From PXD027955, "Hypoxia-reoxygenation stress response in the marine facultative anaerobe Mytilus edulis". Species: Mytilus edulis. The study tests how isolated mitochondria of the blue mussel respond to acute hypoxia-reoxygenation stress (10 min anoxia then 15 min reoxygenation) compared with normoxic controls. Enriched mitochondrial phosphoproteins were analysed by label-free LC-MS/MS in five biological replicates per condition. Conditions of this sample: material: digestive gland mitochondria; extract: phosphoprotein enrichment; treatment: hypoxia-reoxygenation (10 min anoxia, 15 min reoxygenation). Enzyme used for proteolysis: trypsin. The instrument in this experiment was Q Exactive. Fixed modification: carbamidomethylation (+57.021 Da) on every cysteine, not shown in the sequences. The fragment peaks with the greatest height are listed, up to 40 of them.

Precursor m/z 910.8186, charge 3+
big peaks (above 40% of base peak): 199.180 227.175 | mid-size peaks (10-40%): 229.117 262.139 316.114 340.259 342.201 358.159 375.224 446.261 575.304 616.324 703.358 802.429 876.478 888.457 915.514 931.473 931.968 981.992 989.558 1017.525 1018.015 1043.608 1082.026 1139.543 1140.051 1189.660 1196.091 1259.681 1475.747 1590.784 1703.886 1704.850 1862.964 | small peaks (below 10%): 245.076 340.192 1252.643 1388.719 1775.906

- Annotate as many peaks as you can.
  262.139 is y2 +DK, 375.224 is y3 +L, 446.261 is y4 +A, 575.304 is y5 +E, 703.358 is y6 +Q, 802.429 is y7 +V, 915.514 is y8 +L, 1043.608 is y9 +K, 1259.681 is y11 +SE, 1388.719 is y12 +E, 1475.747 is y13 +S, 1590.784 is y14 +D, 1703.886 is y15 +L, 931.473 is y17^2 +SA, 981.992 is y18^2 +T, 1017.525 is y19^2 +A, 1082.026 is y20^2 +E, 1139.543 is y21^2 +D, 1196.091 is y22^2 +L, 1252.643 is y23^2 +L, 227.175 is b2 +IL, 340.259 is b3 +L, 199.180 is a2, 229.117 is internal LD, 245.076 is internal DE, 316.114 is internal DEA, 342.201 is internal LLD, 358.159 is internal LDE, 931.968 is y17^2 M+1, 1140.051 is y21^2 M+1

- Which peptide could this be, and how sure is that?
  ILLLDEATSALDSESEKLVQEALDK
Chance of being right: 99%
Runners-up: none in contention

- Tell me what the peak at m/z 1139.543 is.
  For m/z 1139.543, the assignment is y21^2: the last 21 residues (DEATSALDSESEKLVQEALDK), charge 2+.

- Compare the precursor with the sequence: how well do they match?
  Error in ppm: +4.3 (calculated m/z 910.8147).

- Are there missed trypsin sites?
  After K17; 1 in total.